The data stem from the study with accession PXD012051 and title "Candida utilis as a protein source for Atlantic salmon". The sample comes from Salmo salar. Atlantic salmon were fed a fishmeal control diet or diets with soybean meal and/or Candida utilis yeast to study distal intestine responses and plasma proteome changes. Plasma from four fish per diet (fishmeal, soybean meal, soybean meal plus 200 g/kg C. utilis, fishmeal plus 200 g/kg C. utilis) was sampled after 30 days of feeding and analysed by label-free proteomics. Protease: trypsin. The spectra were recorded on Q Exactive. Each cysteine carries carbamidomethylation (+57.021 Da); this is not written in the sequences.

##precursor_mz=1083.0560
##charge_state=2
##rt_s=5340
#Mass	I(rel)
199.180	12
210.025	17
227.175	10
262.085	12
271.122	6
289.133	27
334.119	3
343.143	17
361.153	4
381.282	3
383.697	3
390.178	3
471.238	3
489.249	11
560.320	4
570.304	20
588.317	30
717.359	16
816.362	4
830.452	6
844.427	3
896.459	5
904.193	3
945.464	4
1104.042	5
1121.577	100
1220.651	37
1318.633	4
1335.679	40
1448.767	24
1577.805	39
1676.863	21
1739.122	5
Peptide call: VTCKVEIDVPQTCSFILR, probability 0.90
Modifications: only the fixed ones; Chemical formula: C94H157N25O29S2; Calculated monoisotopic mass: 2164.1020 Da; Error: -2.1 ppm; Intensity explained: 90%; Measured neutral mass: 2164.097 Da; Order taken from the database: V1-C3, P10-Q11, T12-R18
Peak identities:
ion	m/z
y9+	1121.577
y11+	1335.679
y13+	1577.805
y10+	1220.651
b5+	588.317
int CK	289.133
y12+	1448.767
y14+	1676.863
b5-H2O+	570.304
b3-H2O+	343.143
b6+	717.359
int IL-CO	199.180
int TC	262.085
b4+	489.249
int IL	227.175
b7+	830.452
y7+	896.459
a5+	560.320
y11-NH3+	1318.633
b8+	945.464
b3+	361.153
b4-H2O+	471.238
int TCK	390.178